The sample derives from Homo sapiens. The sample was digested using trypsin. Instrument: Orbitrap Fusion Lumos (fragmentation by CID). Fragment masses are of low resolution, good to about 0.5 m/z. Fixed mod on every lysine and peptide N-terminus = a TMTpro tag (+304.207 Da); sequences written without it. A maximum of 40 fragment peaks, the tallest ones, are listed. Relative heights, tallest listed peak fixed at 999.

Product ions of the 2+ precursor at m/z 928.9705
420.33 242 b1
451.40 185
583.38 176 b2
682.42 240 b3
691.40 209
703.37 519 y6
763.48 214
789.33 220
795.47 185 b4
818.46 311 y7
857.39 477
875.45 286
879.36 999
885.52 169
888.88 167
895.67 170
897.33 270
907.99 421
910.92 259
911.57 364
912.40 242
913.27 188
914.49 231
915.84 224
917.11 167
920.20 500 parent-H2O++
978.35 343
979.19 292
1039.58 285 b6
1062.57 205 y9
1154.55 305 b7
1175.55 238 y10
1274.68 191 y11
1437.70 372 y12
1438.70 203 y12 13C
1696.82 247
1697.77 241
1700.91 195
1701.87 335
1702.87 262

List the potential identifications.
DYVIEDDVNMAIR, 0.99

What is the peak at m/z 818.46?
The ion y7 accounts for m/z 818.46: the last 7 residues (DVNMAIR), charge 1+.

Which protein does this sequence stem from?
DNA replication licensing factor MCM2 (MCM2, P49736), residues 784 to 796.

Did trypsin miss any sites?
Missed sites: 0.

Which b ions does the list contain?
b1, b2, b3, b4, b6 and b7.